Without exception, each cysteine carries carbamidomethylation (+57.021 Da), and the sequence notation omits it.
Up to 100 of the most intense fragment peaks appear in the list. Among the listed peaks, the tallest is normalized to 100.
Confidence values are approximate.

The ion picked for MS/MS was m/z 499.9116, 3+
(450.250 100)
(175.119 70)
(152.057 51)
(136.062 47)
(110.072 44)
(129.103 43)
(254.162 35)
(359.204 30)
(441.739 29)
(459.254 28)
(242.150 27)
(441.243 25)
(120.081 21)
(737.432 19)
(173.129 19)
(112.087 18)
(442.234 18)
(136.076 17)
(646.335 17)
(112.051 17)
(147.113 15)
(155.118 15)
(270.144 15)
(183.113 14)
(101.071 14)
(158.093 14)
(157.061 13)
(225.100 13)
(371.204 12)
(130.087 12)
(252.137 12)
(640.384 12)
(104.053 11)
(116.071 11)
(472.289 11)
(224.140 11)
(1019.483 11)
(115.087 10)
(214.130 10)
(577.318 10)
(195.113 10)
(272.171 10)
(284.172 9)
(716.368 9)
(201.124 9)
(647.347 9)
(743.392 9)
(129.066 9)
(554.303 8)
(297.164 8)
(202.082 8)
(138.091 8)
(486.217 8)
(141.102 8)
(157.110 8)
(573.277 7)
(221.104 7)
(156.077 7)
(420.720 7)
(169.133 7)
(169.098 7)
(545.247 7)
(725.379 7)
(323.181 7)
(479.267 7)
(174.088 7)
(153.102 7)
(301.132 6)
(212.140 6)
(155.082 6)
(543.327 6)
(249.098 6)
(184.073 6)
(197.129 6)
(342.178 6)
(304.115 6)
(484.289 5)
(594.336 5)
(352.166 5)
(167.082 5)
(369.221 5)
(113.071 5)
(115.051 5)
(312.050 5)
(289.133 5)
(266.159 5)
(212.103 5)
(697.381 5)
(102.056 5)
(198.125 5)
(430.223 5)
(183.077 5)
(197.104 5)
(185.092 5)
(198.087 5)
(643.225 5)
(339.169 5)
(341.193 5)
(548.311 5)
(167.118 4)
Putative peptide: NSIQHT[Phospho]PPALPSR
Certainty: likely
Other contenders: NS[Phospho]IQHTPPALPSR (unlikely)
Assigned peaks, assuming the first:
immonium Q: 101.071
immonium H: 110.072
immonium R-NH3: 112.087
y1-H2O+: 157.110
y1-NH3+: 158.093
a2+: 174.088
y1+: 175.119
b2-H2O+: 184.073
b2+: 202.082
y5++: 272.171
y3-H2O+: 341.193
y3-NH3+: 342.178
y3+: 359.204
y7++: 369.221
y4+: 472.289
y9-H3PO4++: 479.267
y5+: 543.327
y6+: 640.384
y7+: 737.432

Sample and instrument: The material is from Neurospora crassa. Conditions of this sample: strain: FGSC 2489; genotype: wild type; medium: Vogel's salts, pre-grown on 2% sucrose; treatment: D-xylose; dose: 2 mM; time: 2 minute; extract: IMAC phosphopeptide enrichment. The experiment used Q Exactive as its mass spectrometer.